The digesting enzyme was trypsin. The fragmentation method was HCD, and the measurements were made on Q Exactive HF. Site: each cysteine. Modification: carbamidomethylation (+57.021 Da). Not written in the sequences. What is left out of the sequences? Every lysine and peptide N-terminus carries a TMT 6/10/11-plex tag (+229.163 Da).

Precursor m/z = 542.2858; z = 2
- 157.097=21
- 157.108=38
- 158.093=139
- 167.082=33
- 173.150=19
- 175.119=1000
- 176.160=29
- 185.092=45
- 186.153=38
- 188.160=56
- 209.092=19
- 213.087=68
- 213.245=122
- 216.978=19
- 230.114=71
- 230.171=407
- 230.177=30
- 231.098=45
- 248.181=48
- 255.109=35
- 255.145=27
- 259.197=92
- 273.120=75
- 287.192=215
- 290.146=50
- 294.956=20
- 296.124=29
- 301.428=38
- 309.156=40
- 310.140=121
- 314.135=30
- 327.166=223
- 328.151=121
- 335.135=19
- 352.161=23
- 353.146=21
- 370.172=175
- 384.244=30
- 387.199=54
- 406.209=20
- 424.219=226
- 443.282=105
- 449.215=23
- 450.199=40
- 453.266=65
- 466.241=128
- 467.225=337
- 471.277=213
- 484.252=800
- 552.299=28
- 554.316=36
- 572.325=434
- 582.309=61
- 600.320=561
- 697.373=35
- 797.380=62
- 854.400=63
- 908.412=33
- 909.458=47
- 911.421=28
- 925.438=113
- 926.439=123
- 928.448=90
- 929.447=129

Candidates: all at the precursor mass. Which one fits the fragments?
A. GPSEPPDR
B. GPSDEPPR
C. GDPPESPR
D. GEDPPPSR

Select A (GPSEPPDR).

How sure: confident
Explained peaks: 157.097 [int(PS-CO)], 157.108 [y1-H2O], 158.093 [y1-NH3], 167.082 [int(PS-H2O)], 175.119 [y1], 185.092 [int(PS)], 213.087 [int(PD)], 230.171 [cleaved tag], 259.197 [a1], 273.120 [y2-NH3], 287.192 [b1], 290.146 [y2], 296.124 [int(PSE-H2O)], 310.140 [int(PPD)], 314.135 [int(PSE)], 370.172 [y3-NH3], 384.244 [b2], 387.199 [y3], 443.282 [a3], 453.266 [b3-H2O], 466.241 [y4-H2O], 467.225 [y4-NH3], 471.277 [b3], 484.252 [y4], 572.325 [a4], 582.309 [b4-H2O], 600.320 [b4], 697.373 [b5], 797.380 [y7], 909.458 [b7]